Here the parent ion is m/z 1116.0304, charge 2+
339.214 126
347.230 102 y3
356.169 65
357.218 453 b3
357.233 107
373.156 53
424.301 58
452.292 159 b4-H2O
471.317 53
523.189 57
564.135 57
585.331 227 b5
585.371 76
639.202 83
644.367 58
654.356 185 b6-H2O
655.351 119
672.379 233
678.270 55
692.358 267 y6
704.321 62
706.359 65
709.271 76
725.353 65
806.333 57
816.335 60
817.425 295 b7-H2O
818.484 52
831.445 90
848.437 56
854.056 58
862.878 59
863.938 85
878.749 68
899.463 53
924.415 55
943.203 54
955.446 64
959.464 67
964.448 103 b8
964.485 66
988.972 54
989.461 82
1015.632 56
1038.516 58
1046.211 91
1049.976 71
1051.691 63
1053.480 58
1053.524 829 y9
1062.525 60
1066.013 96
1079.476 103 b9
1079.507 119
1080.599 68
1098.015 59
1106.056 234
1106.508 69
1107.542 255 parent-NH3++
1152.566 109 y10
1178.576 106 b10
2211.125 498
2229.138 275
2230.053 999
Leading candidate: [+57.0215]-VVTIDSYEDVPTYSEESLK
P(correct): 40%
Alternative assignments: other, 60%
Measured neutral mass: 2230.046 Da

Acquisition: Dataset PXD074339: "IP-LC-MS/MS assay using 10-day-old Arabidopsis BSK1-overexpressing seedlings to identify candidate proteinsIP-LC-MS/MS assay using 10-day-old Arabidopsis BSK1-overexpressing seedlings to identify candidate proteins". This sample is of Arabidopsis thaliana origin. Enzyme: trypsin. Spectra were acquired by CID fragmentation; the instrument was timsTOF Pro.